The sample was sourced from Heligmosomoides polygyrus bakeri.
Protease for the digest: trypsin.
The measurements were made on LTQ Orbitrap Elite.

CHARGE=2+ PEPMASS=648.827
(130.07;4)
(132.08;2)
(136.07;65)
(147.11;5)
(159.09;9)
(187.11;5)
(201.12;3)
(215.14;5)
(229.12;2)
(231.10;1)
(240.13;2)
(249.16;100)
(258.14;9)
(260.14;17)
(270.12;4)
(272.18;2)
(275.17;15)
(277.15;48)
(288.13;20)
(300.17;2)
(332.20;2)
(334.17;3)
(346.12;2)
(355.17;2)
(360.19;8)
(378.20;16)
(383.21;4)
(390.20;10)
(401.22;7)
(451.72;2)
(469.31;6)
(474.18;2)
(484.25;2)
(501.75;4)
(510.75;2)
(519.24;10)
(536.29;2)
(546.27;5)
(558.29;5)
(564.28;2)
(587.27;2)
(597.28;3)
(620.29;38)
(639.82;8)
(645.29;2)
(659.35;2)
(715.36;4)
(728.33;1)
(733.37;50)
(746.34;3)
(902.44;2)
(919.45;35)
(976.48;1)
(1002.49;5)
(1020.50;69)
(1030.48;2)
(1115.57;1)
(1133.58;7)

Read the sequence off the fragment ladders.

For precursor m/z 648.827 and charge 2+: neutral mass 1295.639 Da.

y ions: C-terminus first, starting mass water plus a proton (19.018):
y2 275.17: +256.15 = perhaps K + Q (order unknown)
y3 390.20: +115.03 = D
y4 519.24: +129.04 = E
y5 620.29: +101.05 = T
y6 733.37: +113.08 = L/I
y7 919.45: +186.08 = W
y8 1020.50: +101.05 = T
y9 1133.58: +113.08 = L/I
Subtracting the last y ion from MH+: 163.07 = Y

b series | from N-terminus | start H+ (1.007):
b2 277.15: +276.14 = perhaps L/I + Y (order unknown)
b3 378.20: +101.05 = T
b4 564.28: +186.08 = W

Sequence with mass gaps: YLTWLTED[256.15]. L is written for L/I.

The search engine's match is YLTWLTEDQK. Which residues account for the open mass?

256.15: QK, 256.154 by calculation
Its calculated mass is 1295.640 Da, and the precursor gives 1295.639.

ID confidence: 0.98
Ion assignments:
275.17  y2 +QK
390.20  y3 +D
519.24  y4 +E
620.29  y5 +T
733.37  y6 +L
919.45  y7 +W
1020.50  y8 +T
510.75  y8++
1133.58  y9 +L
277.15  b2 +YL
378.20  b3 +T
564.28  b4 +W
258.14  y2-NH3
715.36  y6-H2O
451.72  y7-NH3++
1002.49  y8-H2O
501.75  y8-H2O++
1115.57  y9-H2O
558.29  y9-H2O++
360.19  b3-H2O
546.27  b4-H2O
659.35  b5-H2O
249.16  a2
536.29  a4
639.82  p-H2O++
215.14  int(LT)
231.10  int(TE)
260.14  int(TW-CO)
270.12  int(TW-H2O)
272.18  int(WL-CO)
288.13  int(TW)
300.17  int(WL)
346.12  int(TED)
383.21  int(LTW-H2O)
401.22  int(LTW)
474.18  int(TEDQ)
136.07  immonium Y
159.09  immonium W